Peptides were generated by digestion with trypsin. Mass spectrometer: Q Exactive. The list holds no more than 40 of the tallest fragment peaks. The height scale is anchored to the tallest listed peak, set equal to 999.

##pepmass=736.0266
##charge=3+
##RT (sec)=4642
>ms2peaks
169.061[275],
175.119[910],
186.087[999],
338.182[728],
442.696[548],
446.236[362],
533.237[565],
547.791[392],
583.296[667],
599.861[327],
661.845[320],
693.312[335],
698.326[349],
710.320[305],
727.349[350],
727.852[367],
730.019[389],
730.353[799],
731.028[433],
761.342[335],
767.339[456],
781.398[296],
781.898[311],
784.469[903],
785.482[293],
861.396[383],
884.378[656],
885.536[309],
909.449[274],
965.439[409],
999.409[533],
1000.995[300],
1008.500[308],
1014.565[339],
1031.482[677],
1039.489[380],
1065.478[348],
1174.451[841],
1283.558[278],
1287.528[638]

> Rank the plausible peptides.
KGWLSLHTGNLDGEDHAAER (prob. 99%)

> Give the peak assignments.
y1 175.119, internal SLH 338.182, y8^2 442.696, y4 446.236, b10^2 547.791, y5 583.296, b12^2 661.845, y6 698.326, prec-H2O^3 730.019, prec-NH3^3 730.353, y14^2 761.342, y16^2 861.396, y8 884.378, y9 999.409, y19^2 1039.489, y12 1283.558

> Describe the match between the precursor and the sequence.
Error in ppm: +0.8 (calculated m/z 736.0260).

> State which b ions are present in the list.
b10 and b12.

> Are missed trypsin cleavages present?
The chain stayed uncut after K1, which makes 1.

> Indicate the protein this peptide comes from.
Small ribosomal subunit protein uS3m (MRPS24, Q96EL2, Homo sapiens), residues 66 to 85 (shared; other genes: 1).